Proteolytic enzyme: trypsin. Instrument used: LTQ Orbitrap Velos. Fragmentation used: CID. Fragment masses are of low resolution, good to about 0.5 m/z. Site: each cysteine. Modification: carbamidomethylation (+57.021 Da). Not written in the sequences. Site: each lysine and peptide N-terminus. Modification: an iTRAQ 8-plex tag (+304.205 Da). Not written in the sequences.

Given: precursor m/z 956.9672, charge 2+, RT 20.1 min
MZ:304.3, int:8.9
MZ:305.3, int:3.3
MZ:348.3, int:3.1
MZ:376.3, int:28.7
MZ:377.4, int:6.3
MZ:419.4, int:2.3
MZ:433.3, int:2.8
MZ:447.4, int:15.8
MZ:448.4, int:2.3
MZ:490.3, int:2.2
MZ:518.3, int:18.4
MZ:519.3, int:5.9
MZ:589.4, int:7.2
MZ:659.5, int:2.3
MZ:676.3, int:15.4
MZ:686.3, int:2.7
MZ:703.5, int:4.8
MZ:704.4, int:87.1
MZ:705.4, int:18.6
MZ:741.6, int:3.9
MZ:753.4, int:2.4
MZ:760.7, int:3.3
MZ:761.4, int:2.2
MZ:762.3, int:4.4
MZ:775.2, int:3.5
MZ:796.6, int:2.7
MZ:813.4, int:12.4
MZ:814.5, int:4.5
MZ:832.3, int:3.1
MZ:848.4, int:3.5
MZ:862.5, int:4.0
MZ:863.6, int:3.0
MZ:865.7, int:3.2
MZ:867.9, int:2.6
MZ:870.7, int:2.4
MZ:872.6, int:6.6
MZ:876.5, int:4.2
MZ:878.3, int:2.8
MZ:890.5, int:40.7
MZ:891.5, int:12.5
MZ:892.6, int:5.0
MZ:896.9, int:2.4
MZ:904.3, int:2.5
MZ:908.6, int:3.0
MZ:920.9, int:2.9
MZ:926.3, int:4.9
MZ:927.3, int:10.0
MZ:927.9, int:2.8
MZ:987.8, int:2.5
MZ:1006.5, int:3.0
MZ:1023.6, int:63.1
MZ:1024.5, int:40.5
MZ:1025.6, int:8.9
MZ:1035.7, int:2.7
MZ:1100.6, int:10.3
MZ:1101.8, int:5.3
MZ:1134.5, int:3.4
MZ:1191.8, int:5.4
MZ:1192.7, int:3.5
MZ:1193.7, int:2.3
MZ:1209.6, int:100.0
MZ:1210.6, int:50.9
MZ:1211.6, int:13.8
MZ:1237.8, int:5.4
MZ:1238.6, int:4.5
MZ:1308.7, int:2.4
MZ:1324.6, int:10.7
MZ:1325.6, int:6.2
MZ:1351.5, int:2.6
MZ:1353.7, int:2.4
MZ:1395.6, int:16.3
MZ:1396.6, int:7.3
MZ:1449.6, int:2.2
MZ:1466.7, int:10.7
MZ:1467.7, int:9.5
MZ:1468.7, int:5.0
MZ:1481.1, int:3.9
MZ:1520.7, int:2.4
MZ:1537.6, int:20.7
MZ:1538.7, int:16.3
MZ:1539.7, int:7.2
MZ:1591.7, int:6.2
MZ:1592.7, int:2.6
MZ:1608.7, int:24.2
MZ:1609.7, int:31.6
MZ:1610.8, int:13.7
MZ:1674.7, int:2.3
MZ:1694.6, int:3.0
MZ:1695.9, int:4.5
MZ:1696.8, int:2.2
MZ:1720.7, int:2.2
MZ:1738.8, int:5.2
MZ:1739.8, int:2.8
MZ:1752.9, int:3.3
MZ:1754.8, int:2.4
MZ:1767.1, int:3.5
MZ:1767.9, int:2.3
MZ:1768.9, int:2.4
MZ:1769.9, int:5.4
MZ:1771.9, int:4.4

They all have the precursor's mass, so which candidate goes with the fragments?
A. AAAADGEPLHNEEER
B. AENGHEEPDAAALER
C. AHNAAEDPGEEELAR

Answer: A, AAAADGEPLHNEEER. Matched b and y ions by option: 25 for A, 10 for B and 3 for C.

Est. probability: 99%
Peak assignments: y2 +ER 304.3 | y3 +E 433.3 | y5 +NE 676.3 | y6 +H 813.4 | y8 +PL 1023.6 | y10 +GE 1209.6 | y11 +D 1324.6 | y12 +A 1395.6 | y13 +A 1466.7 | y14 +A 1537.6 | b1 +A 376.3 | b2 +A 447.4 | b3 +A 518.3 | b4 +A 589.4 | b5 +D 704.4 | b6 +G 761.4 | b7 +E 890.5 | b9 +PL 1100.6 | b10 +H 1237.8 | b13 +NEE 1609.7 | b14 +E 1738.8 | y8-NH3 1006.5 | y9-H2O 1134.5 | y13-NH3 1449.6 | y14-NH3 1520.7 | b5-H2O 686.3 | a1 348.3 | a2 419.4 | a3 490.3 | a7 862.5 | b1 isotope 377.4 | b2 isotope 448.4 | b3 isotope 519.3 | b5 isotope 705.4 | y6 isotope 814.5 | b7 isotope 891.5 | y8 isotope 1024.5 | b9 isotope 1101.8 | y10 isotope 1210.6 | y11 isotope 1325.6 | y12 isotope 1396.6 | y13 isotope 1467.7 | y14 isotope 1538.7 | b13 isotope 1610.8 | b14 isotope 1739.8